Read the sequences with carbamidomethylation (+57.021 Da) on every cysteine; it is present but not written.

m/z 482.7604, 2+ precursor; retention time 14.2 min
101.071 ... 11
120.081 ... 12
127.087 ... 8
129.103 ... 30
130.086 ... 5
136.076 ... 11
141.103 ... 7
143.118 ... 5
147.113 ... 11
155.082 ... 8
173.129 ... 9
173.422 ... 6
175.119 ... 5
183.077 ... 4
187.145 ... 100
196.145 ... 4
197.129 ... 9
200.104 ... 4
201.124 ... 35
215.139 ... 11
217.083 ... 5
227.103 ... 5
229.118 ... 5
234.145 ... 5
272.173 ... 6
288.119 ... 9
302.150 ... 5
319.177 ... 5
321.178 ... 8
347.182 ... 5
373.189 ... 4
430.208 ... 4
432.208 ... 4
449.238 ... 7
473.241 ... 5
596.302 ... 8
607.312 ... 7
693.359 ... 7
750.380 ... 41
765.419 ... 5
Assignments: a2+ = 187.145, y7+ = 750.380, y1-H2O+ = 129.103, imm(F) = 120.081, imm(Q) = 101.071, b2+ = 215.139, y1+ = 147.113, b2-H2O+ = 197.129, internal GP-CO = 127.087, internal GP = 155.082, y3+ = 321.178, y5+ = 596.302, y6+ = 693.359, y4+ = 449.238, internal GPF = 302.150, y2+ = 234.145, y1-NH3+ = 130.086, y6++ = 347.182, internal GPFQ = 430.208, y4-NH3+ = 432.208, internal PFQ = 373.189
Proposed sequence: TIGPFQSSK (almost certain)
Mods: none
Chemical formula: C43H69N11O14
Theoretical neutral mass: 963.5025 Da
Error: +3.8 ppm
Matched intensity: 68%
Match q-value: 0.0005
Observed mass: 963.506 Da
Termini: one end was not made by the enzyme
Order not fixed by the main ion series: T1-I2

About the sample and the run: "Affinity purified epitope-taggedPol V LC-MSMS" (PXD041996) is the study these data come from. The biological source of the sample is Arabidopsis thaliana. Sample conditions: strain: T87 cell line; material: cultured cells; genotype: stably expressing 3xFLAG-10xHis-NRPE1 and GFP; extract: anti-FLAG affinity purified Pol V complex; medium: JPL3 medium. Protein digestion was performed with trypsin. How were the spectra acquired? On Q Exactive, using HCD.